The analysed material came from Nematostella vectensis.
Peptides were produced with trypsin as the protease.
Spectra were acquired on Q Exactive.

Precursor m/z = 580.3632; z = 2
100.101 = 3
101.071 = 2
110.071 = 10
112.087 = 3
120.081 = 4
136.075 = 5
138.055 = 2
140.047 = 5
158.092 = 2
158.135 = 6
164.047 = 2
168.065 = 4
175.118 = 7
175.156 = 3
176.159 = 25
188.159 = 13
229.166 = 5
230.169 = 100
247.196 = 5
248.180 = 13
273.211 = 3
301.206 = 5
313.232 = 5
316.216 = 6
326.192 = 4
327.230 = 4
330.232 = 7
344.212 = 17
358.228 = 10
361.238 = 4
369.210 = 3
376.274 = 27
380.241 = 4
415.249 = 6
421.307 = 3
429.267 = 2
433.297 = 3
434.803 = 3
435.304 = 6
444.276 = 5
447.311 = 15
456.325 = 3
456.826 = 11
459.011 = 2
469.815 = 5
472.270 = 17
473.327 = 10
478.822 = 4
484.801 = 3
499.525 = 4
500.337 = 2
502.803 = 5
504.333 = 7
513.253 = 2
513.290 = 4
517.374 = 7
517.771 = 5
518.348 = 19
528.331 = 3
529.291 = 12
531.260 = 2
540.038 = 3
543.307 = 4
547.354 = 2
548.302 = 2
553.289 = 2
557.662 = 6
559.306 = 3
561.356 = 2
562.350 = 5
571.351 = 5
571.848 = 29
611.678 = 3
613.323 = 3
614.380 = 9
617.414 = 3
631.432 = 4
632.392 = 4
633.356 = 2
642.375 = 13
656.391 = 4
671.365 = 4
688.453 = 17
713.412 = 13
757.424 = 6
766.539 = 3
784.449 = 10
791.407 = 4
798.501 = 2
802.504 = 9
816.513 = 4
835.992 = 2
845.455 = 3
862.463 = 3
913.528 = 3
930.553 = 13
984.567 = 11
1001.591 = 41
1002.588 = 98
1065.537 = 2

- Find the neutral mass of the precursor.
  The calculation (m/z − 1.00728) × 2 returns 1158.712 Da.

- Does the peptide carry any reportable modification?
  Yes, record a TMT 6/10/11-plex tag on the N-terminus and a TMT 6/10/11-plex tag on K7.

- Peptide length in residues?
  It has 7 residues.

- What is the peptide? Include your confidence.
  [TMT6plex]-NQGIAAK[TMT6plex]
Posterior probability: 99%

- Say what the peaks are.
  376.274 = y1; 447.311 = y2; 518.348 = y3; 631.432 = y4; 316.216 = y4^2+; 688.453 = y5; 816.513 = y6; 344.212 = b1; 472.270 = b2; 529.291 = b3; 642.375 = b4; 713.412 = b5; 784.449 = b6; 500.337 = y3-18; 444.276 = a2; 614.380 = a4; 571.351 = precursor-18^2+; 571.848 = precursor-17^2+; 101.071 = immonium Q; 230.169 = cleaved tag